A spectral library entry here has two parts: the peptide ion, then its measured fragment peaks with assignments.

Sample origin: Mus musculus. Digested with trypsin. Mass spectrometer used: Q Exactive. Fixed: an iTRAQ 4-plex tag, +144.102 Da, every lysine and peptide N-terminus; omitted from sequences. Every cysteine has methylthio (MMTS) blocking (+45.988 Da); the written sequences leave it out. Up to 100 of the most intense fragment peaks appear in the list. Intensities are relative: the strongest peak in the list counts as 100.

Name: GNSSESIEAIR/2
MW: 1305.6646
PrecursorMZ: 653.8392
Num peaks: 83
102.055 15 imm E
110.072 3
112.087 5 imm R-NH3
126.055 3
129.066 3
130.098 5
136.076 3
145.109 8 intact tag
145.114 3
155.045 3
157.061 5
157.134 13
158.093 10 y1-NH3
171.077 3
173.093 3
174.136 14 a1
175.072 3
175.119 22 y1
181.061 3
183.077 3
189.087 4
199.072 10
201.123 6
201.168 7
202.083 3
215.139 2
217.082 10
218.161 8
224.067 2
229.208 79
231.214 100
238.082 2
240.098 2
243.135 4
244.093 2
246.156 2
253.093 5
254.078 2
258.109 2
265.094 2
268.093 3
271.177 2 y2-NH3
283.104 3
286.103 10
288.178 4 a2
288.203 1 y2
291.215 3
293.088 1
304.113 3
311.099 2
311.219 7
312.156 2
314.172 1
316.174 6 b2
324.203 1
330.167 3
343.135 5
345.250 18
355.125 2
359.241 2 y3
365.110 1
373.195 1
375.211 6 a3
383.121 2
385.195 5 b3-H2O
394.136 1
401.167 4
403.207 4 b3
403.252 15
442.216 2
454.218 3
462.244 2 a4
472.227 3 b4-H2O
481.179 2
490.238 1 b4
591.285 1 a5
601.271 2 b5-H2O
619.223 1
619.282 2 b5
627.660 1
688.302 3 b6-H2O
724.465 1
1068.561 1
Estimated confidence: firm, 99%